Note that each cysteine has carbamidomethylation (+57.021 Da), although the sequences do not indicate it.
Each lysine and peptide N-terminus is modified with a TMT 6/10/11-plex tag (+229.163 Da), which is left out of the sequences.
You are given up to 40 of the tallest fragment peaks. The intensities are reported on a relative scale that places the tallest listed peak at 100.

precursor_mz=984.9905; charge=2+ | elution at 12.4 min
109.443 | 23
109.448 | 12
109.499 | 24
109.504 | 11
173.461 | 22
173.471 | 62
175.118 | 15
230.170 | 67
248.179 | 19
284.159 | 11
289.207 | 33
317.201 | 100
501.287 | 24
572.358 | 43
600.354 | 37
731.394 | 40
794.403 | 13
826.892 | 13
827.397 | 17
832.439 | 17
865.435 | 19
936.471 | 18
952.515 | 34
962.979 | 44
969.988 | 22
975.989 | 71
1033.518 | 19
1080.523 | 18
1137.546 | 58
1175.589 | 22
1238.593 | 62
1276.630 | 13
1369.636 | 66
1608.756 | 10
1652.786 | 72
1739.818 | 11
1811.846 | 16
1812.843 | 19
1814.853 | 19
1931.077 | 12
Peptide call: SPSVMTGGSAATTTGATSR
Confidence: very strong, 99%
Modifications: only the fixed ones
Elemental formula: C76[13C]4H138N23[15N]O31S
Mass error: -6.1 ppm
Matched intensity: 71%
From protein: Uncharacterized protein (CTHT_0052600, G0SDQ3)
Position in protein: 655-673
Organism: Chaetomium thermophilum
Neutral mass: 1967.966 Da
Residues whose order the peaks leave open: P2-S3, G8-S9, T13-S18
Identified fragments:
* 317.201 = b1
* 1652.786 = y18
* 975.989 = precursor-H2O²⁺
* 230.170 = cleaved tag
* 1369.636 = y15
* 1238.593 = y14
* 1137.546 = y13
* 572.358 = a4
* 731.394 = b5
* 600.354 = b4
* 289.207 = a1
* 501.287 = b3
* 1175.589 = b11
* 865.435 = y9
* 1033.518 = b9
* 1080.523 = y12
* 936.471 = y10
* 832.439 = b6
* 827.397 = y18²⁺ M+1
* 175.118 = y1
* 826.892 = y18²⁺
* 1276.630 = b12
* 794.403 = y8
* 284.159 = internal-PSV

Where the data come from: The sample material stems from Thermochaetoides thermophila. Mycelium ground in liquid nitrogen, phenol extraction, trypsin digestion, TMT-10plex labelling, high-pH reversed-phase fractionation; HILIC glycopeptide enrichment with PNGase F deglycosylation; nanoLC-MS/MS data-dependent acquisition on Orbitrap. Recorded for this sample: strain: CGMCC 3.17990; material: mycelium; medium: CCM medium; time: 3 days growth; temperature: 30, 50 and 55 °C mixed in one TMT set; fraction: 16. Protease for the digest: trypsin. Fragmentation by HCD; spectra measured on Q Exactive Plus.